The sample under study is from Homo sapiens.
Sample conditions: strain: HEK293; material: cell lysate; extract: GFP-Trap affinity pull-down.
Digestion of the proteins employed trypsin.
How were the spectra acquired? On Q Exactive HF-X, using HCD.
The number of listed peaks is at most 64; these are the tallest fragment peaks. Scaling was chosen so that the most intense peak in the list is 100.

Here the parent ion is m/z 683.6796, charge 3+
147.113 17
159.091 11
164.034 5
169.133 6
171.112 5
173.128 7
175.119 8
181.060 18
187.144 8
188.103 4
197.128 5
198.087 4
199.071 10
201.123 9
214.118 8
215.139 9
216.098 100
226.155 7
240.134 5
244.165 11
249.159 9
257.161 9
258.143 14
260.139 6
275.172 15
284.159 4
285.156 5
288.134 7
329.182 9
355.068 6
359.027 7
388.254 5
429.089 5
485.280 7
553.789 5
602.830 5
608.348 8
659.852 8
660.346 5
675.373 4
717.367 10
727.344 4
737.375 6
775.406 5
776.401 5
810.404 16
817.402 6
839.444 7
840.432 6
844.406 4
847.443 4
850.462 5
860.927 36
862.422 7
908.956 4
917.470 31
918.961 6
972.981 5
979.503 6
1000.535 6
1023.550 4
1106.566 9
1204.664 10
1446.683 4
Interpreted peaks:
147.113: y1
275.172: y2
388.254: y3
737.375: y6
850.462: y7
979.503: y8
1204.664: y10
602.830: y10(2+)
659.852: y11(2+)
717.367: y12(2+)
810.404: y13(2+)
860.927: y14(2+)
917.470: y15(2+)
216.098: b2
329.182: b3
257.161: y2-18
258.143: y2-17
908.956: y15-17(2+)
972.981: y16-17(2+)
198.087: b2-18
199.071: b2-17
188.103: a2
187.144: int IT-28
197.128: int IT-18
215.139: int IT
226.155: int PK
260.139: int TW-28
288.134: int TW
159.091: imm. W
Shortlist:
- SQITWDNPKELEGYIQK, almost certain
Mods: none | Formula: C92H141N23O30 | Matched intensity: 63% | Cleavages seen: 12 of 16 | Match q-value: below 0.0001 | Neutral mass: 2048.017 Da | Residues the ladder does not order: S1-Q2, P8-K9, E12-Y14